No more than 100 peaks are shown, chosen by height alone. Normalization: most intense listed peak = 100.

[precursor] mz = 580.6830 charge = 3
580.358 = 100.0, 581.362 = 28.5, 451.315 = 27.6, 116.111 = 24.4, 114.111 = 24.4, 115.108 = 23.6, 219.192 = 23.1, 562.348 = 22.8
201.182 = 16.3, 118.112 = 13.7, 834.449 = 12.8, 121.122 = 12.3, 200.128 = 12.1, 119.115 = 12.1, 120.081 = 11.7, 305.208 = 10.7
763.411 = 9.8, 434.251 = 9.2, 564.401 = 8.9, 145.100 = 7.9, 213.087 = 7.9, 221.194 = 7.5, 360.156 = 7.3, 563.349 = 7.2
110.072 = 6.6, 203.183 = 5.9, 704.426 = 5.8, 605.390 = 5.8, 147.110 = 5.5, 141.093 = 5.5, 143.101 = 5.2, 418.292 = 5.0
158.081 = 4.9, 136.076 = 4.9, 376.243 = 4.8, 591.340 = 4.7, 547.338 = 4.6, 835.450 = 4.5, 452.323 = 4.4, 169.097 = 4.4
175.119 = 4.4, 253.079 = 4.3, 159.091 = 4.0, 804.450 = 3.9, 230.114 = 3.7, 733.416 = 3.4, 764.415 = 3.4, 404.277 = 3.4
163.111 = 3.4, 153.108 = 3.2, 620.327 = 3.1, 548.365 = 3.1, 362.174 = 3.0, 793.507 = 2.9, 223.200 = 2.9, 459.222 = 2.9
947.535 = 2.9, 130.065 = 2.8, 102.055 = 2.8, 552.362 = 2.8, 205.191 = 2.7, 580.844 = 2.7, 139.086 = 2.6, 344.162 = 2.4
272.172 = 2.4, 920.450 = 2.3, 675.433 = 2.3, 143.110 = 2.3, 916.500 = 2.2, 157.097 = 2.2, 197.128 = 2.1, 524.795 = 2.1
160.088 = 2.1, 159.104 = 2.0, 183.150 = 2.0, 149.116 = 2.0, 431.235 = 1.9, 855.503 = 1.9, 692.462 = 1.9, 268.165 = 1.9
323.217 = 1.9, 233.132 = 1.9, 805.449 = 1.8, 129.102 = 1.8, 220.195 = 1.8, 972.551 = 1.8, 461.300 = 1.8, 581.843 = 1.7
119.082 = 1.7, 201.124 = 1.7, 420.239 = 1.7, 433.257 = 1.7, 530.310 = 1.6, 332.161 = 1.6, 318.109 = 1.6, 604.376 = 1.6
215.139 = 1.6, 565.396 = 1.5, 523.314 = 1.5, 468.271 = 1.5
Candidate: (+304.21)-EITDAITQLK(+304.21)
Chance of being right: 99%
Modified residues: an iTRAQ 8-plex tag on the N-terminus and an iTRAQ 8-plex tag on K10; Molecular formula: C63[13C]14H134N18[15N]2O24; Calculated monoisotopic mass: 1739.0290 Da; Backbone bonds with an ion: 8 of 9; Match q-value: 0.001; Organism: Penaeus vannamei; Neutral mass: 1739.027 Da; Residues whose order the peaks leave open: T3-D4
Ions assigned:
imm. E 102.06
reporter 114.11
reporter 115.11
reporter 116.11
reporter 118.11
reporter 119.12
reporter 121.12
b1 434.25
y1 451.32
b2 547.34
y2 564.40
y3-NH3 675.43
y3 692.46
b4 763.41
b4 isotope 764.42
y4 793.51
b5 834.45
b5 isotope 835.45
b6 947.54

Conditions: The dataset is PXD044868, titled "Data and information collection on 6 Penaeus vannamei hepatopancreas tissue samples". The material is from Penaeus vannamei. The sample: material: hepatopancreas; treatment: white spot syndrome virus infection; time: 12 h post infection. Proteins were cut into peptides with trypsin. Spectra from Q Exactive HF.